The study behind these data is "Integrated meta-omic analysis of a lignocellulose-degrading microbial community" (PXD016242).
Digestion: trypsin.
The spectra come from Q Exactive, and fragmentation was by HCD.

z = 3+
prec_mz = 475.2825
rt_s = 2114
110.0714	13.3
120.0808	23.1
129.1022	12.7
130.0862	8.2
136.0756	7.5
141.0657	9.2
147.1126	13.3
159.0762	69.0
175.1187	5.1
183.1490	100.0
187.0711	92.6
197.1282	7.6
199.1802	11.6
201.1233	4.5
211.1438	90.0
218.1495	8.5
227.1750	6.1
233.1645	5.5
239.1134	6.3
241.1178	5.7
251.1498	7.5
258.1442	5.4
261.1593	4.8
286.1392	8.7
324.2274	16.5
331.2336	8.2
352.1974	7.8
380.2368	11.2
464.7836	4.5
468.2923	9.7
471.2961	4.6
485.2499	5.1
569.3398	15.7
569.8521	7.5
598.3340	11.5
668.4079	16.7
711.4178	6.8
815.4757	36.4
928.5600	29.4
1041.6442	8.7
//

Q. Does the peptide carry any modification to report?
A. No, none.

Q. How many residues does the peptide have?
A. It has 13 residues.

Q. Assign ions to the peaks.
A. 183.1490 [PL-CO internal] | 187.0711 [b2] | 211.1438 [PL internal] | 159.0762 [a2] | 815.4757 [y7] | 928.5600 [y8] | 120.0808 [F immonium] | 668.4079 [y6] | 324.2274 [PLI internal] | 569.3398 [y5] | 110.0714 [H immonium] | 147.1126 [y1] | 129.1022 [y1-H2O] | 199.1802 [LI-CO internal] | 380.2368 [y10+++] | 468.2923 [y4] | 1041.6442 [y9] | 286.1392 [b3] | 218.1495 [y2] | 130.0862 [y1-NH3] | 331.2336 [y3] | 352.1974 [THL internal] | 197.1282 [VP internal] | 251.1498 [HL internal] | 569.8521 [y10++] | 239.1134 [TH internal] | 227.1750 [LI internal] | 233.1645 [IF-CO internal] | 258.1442 [a3] | 485.2499 [FVTH internal] | 261.1593 [IF internal] | 471.2961 [PLIF internal] | 464.7836 [y8++] | 201.1233 [y2-NH3]

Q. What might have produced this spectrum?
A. DAVPLIFVTHLAK [very high]